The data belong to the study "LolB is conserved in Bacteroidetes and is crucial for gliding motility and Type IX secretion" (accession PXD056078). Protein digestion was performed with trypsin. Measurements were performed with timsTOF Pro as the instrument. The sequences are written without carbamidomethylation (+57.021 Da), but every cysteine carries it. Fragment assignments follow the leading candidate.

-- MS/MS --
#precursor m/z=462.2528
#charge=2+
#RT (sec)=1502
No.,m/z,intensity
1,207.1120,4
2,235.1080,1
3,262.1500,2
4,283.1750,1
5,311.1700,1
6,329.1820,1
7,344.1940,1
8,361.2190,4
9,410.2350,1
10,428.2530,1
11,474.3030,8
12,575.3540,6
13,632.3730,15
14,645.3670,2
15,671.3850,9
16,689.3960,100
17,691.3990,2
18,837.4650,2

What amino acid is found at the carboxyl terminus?
That is arginine (R).

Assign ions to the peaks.
y2 +SR: 262.1500
y3 +V: 361.2190
y4 +L: 474.3030
y5 +T: 575.3540
y6 +G: 632.3730
y7 +G: 689.3960
b2 +SF: 235.1080
y3-17: 344.1940
y7-18: 671.3850
a2: 207.1120
int. GGTL: 329.1820

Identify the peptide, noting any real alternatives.
SFGGTLVSR (firm, 99%)